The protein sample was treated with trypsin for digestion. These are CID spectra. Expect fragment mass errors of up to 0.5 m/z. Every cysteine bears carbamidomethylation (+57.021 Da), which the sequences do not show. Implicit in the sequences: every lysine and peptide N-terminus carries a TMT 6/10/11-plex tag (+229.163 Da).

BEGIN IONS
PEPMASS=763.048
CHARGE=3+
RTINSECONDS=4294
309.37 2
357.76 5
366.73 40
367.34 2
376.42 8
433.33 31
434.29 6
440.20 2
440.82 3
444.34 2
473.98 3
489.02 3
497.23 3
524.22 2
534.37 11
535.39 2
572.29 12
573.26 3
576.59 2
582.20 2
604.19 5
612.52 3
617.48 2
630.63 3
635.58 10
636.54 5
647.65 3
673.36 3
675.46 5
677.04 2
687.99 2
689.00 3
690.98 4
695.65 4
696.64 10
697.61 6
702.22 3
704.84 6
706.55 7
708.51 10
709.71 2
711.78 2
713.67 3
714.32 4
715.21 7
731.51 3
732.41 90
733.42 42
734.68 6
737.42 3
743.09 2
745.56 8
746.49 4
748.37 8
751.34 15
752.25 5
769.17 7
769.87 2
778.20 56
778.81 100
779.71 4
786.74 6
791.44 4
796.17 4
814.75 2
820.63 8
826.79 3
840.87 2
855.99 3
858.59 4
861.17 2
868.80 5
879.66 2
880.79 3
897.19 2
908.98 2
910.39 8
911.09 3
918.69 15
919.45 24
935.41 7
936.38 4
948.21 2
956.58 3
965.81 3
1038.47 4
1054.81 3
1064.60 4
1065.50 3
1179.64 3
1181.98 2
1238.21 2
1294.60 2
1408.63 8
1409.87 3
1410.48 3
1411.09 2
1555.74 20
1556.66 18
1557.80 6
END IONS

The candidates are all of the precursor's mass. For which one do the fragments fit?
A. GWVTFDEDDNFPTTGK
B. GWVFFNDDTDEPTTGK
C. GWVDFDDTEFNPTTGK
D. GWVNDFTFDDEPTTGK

A; GWVTFDEDDNFPTTGK. Number of matched b and y ions: 22 for A, 12 for B, 13 for C and 13 for D.

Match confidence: firm, 99%
Explained peaks: 366.73 [y_5++], 376.42 [y_1], 433.33 [y_2], 434.29 [y_2 13C], 534.37 [y_3], 535.39 [y_3 13C], 572.29 [b_3], 573.26 [b_3 13C], 612.52 [y_9++], 635.58 [y_4], 636.54 [y_4 13C], 673.36 [b_4], 732.41 [y_5], 733.42 [y_5 13C], 778.81 [b_11++], 820.63 [b_5], 858.59 [y_13++], 935.41 [b_6], 936.38 [b_6 13C], 1064.60 [b_7], 1065.50 [b_7 13C], 1179.64 [b_8], 1294.60 [b_9], 1408.63 [b_10], 1555.74 [b_11], 1556.66 [b_11 13C]